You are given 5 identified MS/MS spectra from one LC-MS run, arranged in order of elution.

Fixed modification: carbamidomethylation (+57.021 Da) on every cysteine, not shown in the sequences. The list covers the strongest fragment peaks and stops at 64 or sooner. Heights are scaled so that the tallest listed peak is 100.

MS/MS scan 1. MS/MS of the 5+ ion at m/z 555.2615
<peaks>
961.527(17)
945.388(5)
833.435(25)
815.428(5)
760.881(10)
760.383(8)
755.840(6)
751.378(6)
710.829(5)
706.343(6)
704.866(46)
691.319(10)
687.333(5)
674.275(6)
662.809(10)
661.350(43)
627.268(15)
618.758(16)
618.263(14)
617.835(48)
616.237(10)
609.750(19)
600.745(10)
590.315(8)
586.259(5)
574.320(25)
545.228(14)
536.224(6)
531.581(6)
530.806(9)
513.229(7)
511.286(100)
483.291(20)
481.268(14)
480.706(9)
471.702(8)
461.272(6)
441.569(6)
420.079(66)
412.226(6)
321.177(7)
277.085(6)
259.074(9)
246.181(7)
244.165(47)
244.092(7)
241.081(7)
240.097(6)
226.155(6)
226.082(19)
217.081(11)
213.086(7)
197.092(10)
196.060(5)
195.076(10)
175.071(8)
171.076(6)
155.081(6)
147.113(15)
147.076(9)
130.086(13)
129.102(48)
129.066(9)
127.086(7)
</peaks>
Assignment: EM[+15.9949]KNDKSEEEQSSSSVKKDETNVK, probability 0.99
Ion assignments:
- 129.102: y1-H2O
- 130.086: y1-NH3
- 147.076: SS-CO internal
- 147.113: y1
- 175.071: SS internal
- 213.086: b2-CH4SO
- 217.081: SE internal
- 246.181: y2
- 259.074: b2-H2O
- 277.085: b2
- 412.226: y11³⁺
- 461.272: y4
- 480.706: b8-H2O²⁺
- 481.268: y8²⁺
- 530.806: y9²⁺
- 545.228: b9-H2O²⁺
- 574.320: y10²⁺
- 590.315: y5
- 609.750: b10-H2O²⁺
- 616.237: b5-H2O
- 617.835: y11²⁺
- 618.758: b10²⁺
- 661.350: y12²⁺
- 674.275: b11-NH3²⁺
- 687.333: y6-H2O
- 704.866: y13²⁺
- 760.383: y14-NH3²⁺
- 760.881: y14-NH3²⁺+i
- 815.428: y7-H2O
- 833.435: y7
- 961.527: y8

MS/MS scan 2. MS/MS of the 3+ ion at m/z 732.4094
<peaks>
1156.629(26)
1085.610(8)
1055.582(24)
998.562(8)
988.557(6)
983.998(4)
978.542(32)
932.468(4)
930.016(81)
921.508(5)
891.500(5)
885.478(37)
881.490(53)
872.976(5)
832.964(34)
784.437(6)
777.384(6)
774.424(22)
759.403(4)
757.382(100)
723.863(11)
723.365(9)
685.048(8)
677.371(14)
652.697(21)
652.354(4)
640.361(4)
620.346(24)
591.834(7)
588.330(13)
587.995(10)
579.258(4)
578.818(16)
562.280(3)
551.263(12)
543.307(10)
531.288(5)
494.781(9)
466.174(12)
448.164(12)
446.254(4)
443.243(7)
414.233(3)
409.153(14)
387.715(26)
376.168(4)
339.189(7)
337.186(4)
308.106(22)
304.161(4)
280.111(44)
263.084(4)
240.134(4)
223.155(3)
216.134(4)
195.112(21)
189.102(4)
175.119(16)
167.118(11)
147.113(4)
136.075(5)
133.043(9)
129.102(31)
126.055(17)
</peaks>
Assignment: AAPPPPPPSRPSVAVPPPPPNR, probability 0.90
Ion assignments:
- 175.119: y1
- 240.134: b3
- 337.186: b4
- 339.189: y6²⁺
- 387.715: y7²⁺
- 531.288: b6
- 652.697: y19³⁺
- 677.371: y6
- 685.048: y20³⁺
- 774.424: y7
- 784.437: y15²⁺
- 832.964: y16²⁺
- 872.976: y17-NH3²⁺
- 881.490: y17²⁺
- 921.508: y18-NH3²⁺
- 930.016: y18²⁺
- 978.542: y19²⁺

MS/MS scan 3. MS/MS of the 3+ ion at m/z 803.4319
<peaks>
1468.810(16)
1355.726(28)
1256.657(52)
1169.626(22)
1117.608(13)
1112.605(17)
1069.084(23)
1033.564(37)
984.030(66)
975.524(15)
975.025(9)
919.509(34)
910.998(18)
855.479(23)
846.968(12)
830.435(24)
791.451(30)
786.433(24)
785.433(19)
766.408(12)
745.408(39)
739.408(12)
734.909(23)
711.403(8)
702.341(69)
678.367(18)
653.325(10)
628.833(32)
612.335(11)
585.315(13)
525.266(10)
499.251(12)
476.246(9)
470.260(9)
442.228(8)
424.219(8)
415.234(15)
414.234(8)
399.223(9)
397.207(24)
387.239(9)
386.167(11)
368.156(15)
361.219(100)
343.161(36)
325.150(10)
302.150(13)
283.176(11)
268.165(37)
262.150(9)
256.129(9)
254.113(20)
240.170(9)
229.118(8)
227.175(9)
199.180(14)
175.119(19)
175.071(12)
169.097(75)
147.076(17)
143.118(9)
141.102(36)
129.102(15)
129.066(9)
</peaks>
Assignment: SSPAVEQQLLVSGPGKKPEDSRV, probability 0.99
Ion assignments:
- 141.102: PA-CO internal
- 147.076: a2
- 169.097: PA internal
- 175.071: b2
- 199.180: LL-CO internal
- 227.175: LL internal
- 229.118: VE internal
- 254.113: b3-H2O
- 256.129: SPA internal
- 268.165: PAV internal
- 283.176: PGK internal
- 325.150: b4-H2O
- 343.161: b4
- 361.219: y3
- 368.156: EQQ-H2O internal
- 386.167: EQQ internal
- 397.207: PAVE internal
- 414.234: a5
- 424.219: b5-H2O
- 442.228: b5
- 476.246: y4
- 499.251: EQQL internal
- 525.266: PAVEQ internal
- 585.315: y11²⁺
- 628.833: y12²⁺
- 653.325: PAVEQQ internal
- 678.367: y13²⁺
- 702.341: y6
- 734.909: y14²⁺
- 745.408: y21³⁺
- 791.451: y15²⁺
- 830.435: y7
- 846.968: y16-NH3²⁺
- 855.479: y16²⁺
- 910.998: y17-NH3²⁺
- 919.509: y17²⁺
- 975.025: y18-H2O²⁺
- 975.524: y18-NH3²⁺
- 984.030: y18²⁺
- 1033.564: y19²⁺
- 1069.084: y20²⁺
- 1112.605: y10
- 1117.608: y21²⁺
- 1169.626: y11
- 1256.657: y12
- 1355.726: y13
- 1468.810: y14

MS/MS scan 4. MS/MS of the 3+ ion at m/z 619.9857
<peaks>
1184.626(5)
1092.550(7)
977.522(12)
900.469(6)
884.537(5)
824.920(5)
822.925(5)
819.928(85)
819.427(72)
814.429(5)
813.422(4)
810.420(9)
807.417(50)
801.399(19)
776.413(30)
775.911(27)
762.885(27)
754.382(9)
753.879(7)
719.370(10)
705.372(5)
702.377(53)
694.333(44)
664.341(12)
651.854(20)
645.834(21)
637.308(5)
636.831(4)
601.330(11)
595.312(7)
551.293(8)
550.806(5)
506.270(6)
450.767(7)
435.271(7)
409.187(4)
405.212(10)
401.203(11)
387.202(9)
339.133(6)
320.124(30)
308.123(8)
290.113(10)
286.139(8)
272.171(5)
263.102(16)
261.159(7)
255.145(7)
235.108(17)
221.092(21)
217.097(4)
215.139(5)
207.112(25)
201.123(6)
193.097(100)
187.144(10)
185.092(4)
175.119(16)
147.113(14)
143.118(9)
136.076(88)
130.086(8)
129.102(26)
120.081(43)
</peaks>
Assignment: GYSFTTTAEREIVRDI, probability 0.90
Ion assignments:
- 120.081: Imm-F
- 136.076: Imm-Y
- 193.097: a2
- 207.112: SF-CO internal
- 217.097: SF-H2O internal
- 221.092: b2
- 235.108: SF internal
- 290.113: b3-H2O
- 308.123: b3
- 450.767: y7²⁺
- 550.806: y9²⁺
- 601.330: y10²⁺
- 651.854: y11²⁺
- 702.377: y12²⁺
- 775.911: y13²⁺
- 776.413: y13²⁺+i
- 810.420: y14-H2O²⁺
- 819.427: y14²⁺
- 819.928: y14²⁺+i
- 1184.626: y10-NH3

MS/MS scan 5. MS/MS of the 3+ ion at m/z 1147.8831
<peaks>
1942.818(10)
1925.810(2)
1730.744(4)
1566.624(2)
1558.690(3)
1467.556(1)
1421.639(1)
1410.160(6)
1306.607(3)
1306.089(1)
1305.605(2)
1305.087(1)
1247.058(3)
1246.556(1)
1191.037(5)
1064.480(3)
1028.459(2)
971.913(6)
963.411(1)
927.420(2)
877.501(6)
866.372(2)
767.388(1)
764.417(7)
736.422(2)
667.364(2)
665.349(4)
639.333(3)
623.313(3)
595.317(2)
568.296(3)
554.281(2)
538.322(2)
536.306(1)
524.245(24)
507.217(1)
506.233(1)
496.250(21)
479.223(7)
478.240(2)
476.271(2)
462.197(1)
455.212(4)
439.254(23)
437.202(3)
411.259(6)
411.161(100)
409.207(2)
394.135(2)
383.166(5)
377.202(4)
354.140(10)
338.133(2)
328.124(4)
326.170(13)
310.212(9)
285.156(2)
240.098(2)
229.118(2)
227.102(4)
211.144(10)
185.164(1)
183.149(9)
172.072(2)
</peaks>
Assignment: [-17.0265]-QQNGLVPIVEPEVIPDGDHDLEHCQYVTEK, probability 0.99
Ion assignments:
- 172.072: NG internal
- 183.149: PI-CO internal
- 211.144: PI internal
- 227.102: EP internal
- 229.118: VE internal
- 240.098: b2
- 285.156: NGL internal
- 310.212: LVP internal
- 326.170: VEP internal
- 354.140: b3
- 377.202: y3
- 383.166: a4
- 394.135: b4-NH3
- 411.161: b4
- 439.254: PIVE internal
- 455.212: y7-H2O²⁺
- 476.271: y4
- 496.250: a5
- 506.233: b5-H2O
- 507.217: b5-NH3
- 524.245: b5
- 536.306: PIVEP internal
- 595.317: a6
- 623.313: b6
- 639.333: y5
- 665.349: PIVEPE internal
- 767.388: y6
- 927.420: y7
- 971.913: y16²⁺
- 1028.459: y17²⁺
- 1064.480: y8
- 1191.037: y20²⁺
- 1246.556: y21-H2O²⁺
- 1247.058: y21-H2O²⁺+i
- 1305.087: y22²⁺
- 1306.607: y10
- 1410.160: y24²⁺
- 1421.639: y11
- 1558.690: y12
- 1730.744: y14
- 1942.818: y16

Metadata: The specimen is from Homo sapiens. Recorded for this sample: clinical group: histologically normal; time: fetal; material: liver; extract: basic reversed-phase peptide fractionation; method: basic reversed-phase fractionation, LTQ Orbitrap Elite; fraction: 20. Which fragmentation method? HCD.